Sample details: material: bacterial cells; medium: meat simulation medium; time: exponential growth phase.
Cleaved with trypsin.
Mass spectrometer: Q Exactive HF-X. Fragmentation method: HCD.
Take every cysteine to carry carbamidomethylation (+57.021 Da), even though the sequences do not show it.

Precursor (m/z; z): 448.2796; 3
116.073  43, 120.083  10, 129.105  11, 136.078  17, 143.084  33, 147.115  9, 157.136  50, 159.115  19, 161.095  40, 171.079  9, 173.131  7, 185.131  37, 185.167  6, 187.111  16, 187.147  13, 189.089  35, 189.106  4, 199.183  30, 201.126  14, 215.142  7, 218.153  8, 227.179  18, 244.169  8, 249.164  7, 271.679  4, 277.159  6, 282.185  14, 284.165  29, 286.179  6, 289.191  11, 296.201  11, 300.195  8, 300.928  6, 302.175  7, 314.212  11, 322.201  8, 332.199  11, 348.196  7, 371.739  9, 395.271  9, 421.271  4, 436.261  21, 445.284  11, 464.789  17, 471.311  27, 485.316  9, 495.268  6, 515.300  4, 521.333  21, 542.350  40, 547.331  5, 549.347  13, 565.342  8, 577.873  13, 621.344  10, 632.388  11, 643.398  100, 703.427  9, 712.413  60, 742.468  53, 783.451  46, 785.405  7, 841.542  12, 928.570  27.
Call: STLLSVVTAARPK (99%)
PTMs: none
Elemental formula: C59H107N17O18
Mass error: +14.1 ppm
Bond coverage: 10 of 12
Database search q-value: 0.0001
Measured neutral mass: 1341.817 Da
Stretches of unproven order: S1-T2, A10-R11
Ions assigned:
116.073  43 n/a, 120.083  10 n/a, 129.105  11 y1-H2O, 136.078  17 n/a, 143.084  33 internal-AA, 147.115  9 y1, 157.136  50 n/a, 159.115  19 internal-SV-CO, 161.095  40 a2, 171.079  9 b2-H2O, 173.131  7 internal-LS-CO, 185.131  37 n/a, 185.167  6 n/a, 187.111  16 internal-SV, 187.147  13 internal-TL-CO, 189.089  35 b2, 189.106  4 n/a, 199.183  30 internal-LL-CO, 201.126  14 internal-LS, 215.142  7 internal-TL, 218.153  8 n/a, 227.179  18 internal-LL, 244.169  8 y2, 249.164  7 n/a, 271.679  4 y5++, 277.159  6 n/a, 282.185  14 internal-LSV-H2O, 284.165  29 b3-H2O, 286.179  6 internal-SVV, 289.191  11 n/a, 296.201  11 internal-LLS-H2O, 300.195  8 internal-LSV, 300.928  6 n/a, 302.175  7 b3, 314.212  11 internal-LLS, 322.201  8 y6++, 332.199  11 n/a, 348.196  7 n/a, 371.739  9 y7++, 395.271  9 n/a, 421.271  4 y8++, 436.261  21 n/a, 445.284  11 n/a, 464.789  17 y9++, 471.311  27 y4, 485.316  9 n/a, 495.268  6 n/a, 515.300  4 n/a, 521.333  21 y10++, 542.350  40 y5, 547.331  5 n/a, 549.347  13 n/a, 565.342  8 n/a, 577.873  13 y11++, 621.344  10 n/a, 632.388  11 n/a, 643.398  100 y6, 703.427  9 n/a, 712.413  60 n/a, 742.468  53 y7, 783.451  46 n/a, 785.405  7 n/a, 841.542  12 y8, 928.570  27 y9.
Probably co-isolated: IAYLFAAK/2 at m/z 448.77, with b2 185.13, y2 218.15, y3 289.19, b3 348.20, y4 436.26, y5 549.35, y6 712.41, y7 783.45